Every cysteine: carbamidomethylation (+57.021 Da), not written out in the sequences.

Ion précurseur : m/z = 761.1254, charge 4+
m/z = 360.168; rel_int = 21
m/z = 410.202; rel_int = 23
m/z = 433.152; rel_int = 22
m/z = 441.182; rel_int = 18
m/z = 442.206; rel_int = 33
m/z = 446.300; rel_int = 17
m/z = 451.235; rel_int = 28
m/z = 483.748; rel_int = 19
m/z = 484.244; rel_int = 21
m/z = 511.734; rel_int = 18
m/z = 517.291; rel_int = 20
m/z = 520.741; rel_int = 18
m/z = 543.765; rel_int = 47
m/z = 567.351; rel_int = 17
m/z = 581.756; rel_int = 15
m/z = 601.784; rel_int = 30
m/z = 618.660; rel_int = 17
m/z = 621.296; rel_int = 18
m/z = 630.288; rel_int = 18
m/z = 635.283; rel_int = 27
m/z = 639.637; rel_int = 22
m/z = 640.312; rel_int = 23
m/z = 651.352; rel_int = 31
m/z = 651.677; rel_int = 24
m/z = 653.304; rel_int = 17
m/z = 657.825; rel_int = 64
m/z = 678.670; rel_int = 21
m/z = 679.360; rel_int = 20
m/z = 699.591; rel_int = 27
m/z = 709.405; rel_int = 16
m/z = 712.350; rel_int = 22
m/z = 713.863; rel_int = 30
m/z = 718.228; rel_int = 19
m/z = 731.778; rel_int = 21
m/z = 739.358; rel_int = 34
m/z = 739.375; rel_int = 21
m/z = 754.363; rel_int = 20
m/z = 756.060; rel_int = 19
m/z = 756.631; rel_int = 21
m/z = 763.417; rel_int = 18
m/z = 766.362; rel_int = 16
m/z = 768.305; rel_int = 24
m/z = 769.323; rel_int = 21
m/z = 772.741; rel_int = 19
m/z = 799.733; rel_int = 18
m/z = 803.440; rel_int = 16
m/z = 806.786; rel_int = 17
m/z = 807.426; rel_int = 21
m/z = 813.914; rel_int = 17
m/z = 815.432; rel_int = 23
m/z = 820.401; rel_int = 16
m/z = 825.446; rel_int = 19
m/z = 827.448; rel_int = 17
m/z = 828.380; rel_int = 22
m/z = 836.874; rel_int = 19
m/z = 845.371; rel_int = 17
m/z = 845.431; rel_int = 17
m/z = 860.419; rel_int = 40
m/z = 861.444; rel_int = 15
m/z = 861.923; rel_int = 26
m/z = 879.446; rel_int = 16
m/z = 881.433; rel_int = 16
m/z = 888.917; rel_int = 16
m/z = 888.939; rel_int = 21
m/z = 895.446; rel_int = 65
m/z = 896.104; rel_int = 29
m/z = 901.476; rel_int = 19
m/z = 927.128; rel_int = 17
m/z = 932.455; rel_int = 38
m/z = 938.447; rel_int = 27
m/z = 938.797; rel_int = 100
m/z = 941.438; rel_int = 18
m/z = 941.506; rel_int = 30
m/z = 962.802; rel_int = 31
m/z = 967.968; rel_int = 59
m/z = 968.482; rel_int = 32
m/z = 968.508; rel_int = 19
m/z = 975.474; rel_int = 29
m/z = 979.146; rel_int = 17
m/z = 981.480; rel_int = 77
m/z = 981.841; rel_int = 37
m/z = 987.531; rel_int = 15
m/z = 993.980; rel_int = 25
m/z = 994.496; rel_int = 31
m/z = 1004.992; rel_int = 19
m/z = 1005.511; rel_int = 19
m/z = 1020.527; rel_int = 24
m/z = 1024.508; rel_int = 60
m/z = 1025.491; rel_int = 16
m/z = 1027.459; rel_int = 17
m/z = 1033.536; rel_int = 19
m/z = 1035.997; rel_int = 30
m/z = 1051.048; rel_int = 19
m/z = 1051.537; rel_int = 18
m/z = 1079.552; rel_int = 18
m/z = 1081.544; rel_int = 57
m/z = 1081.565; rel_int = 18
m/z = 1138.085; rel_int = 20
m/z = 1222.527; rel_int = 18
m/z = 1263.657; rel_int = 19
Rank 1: VEESGEHIILGTGELYLDCVMHDLRR
Certainty: fairly confident
Competing matches: none
PTMs: only the fixed ones | Elemental formula: C130H209N37O43S2 | Calculated monoisotopic mass: 3040.4746 Da | Precursor mass error: -0.7 ppm | Share of listed intensity explained: 24% | Cleavages seen: 12 of 25 | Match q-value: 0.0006
Fragment ions:
  543.765 y8^2
  657.825 y10^2
  679.360 y5-NH3
  739.358 y11^2
  756.631 p-H2O^4
  768.305 b7
  828.380 b22^3
  860.419 y13^2
  888.939 y14^2
  895.446 y23^3
  938.447 y24^3
  967.968 y16^2
  981.480 y25^3
  994.496 b9
  1024.508 y17^2

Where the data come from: The sample comes from Adineta vaga. Digestion enzyme: trypsin. Mass spectrometer: timsTOF Pro.